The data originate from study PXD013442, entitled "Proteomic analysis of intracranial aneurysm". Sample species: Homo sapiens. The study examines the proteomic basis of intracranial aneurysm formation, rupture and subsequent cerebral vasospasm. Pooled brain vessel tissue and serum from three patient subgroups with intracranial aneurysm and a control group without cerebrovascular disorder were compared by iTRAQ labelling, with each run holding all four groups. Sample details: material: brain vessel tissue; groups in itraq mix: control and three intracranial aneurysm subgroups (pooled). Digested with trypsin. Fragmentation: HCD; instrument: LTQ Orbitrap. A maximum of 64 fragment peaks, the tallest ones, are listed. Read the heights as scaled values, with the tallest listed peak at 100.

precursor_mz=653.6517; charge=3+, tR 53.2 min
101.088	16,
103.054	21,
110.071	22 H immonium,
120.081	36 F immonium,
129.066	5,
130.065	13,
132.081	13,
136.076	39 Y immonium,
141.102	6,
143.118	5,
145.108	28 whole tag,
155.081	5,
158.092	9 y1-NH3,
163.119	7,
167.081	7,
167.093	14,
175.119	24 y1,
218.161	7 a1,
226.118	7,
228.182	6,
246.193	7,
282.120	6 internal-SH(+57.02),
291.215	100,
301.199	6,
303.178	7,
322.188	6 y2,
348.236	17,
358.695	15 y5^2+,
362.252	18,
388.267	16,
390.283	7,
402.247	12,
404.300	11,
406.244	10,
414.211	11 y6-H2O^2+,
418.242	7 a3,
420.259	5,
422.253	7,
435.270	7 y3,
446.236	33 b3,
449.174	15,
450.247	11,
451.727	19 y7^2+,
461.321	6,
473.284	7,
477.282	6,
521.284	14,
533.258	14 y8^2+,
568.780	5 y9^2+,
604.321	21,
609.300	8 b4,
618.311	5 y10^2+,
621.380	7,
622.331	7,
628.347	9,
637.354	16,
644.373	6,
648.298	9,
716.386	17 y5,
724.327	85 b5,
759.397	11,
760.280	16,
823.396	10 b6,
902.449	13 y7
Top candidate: (+144.10)-TAEYDVAYGESH(+57.02)LFR
Match probability: 75%
Not ruled out: -